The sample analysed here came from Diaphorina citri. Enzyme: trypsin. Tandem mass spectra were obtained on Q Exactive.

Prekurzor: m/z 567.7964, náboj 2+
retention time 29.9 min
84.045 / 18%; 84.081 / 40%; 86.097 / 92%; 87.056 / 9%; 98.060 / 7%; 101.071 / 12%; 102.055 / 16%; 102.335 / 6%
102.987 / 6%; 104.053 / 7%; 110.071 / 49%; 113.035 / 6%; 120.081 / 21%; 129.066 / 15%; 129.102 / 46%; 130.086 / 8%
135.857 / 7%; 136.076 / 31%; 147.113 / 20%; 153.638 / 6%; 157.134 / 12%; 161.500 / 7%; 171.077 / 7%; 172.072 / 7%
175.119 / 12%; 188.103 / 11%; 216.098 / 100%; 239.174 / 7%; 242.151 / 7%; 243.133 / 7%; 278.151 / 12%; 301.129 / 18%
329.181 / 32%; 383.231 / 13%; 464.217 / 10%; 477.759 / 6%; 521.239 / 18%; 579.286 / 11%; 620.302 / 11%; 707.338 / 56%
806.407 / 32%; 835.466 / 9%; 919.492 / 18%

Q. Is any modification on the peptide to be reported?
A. No reportable modification.

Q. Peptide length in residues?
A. A total of 11 residues.

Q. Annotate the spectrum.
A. b2 216.098 | immonium L/I 86.097 | y7 707.338 | y1-H2O 129.102 | immonium K-NH3 84.081 | b3 329.181 | y8 806.407 | y1 147.113 | y5 521.239 | immonium E-H2O 84.045 | y9 919.492 | immonium E 102.055 | y2 278.151 | y6 620.302 | a2 188.103 | y4 464.217 | immonium N 87.056 | y1-NH3 130.086 | immonium M 104.053

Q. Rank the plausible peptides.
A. TNLVSVGGEMK
ID confidence: near certain

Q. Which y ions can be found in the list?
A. y1, y2, y4, y5, y6, y7, y8 and y9.

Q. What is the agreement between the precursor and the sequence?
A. The error is +2.8 ppm, given a calculated m/z of 567.7948.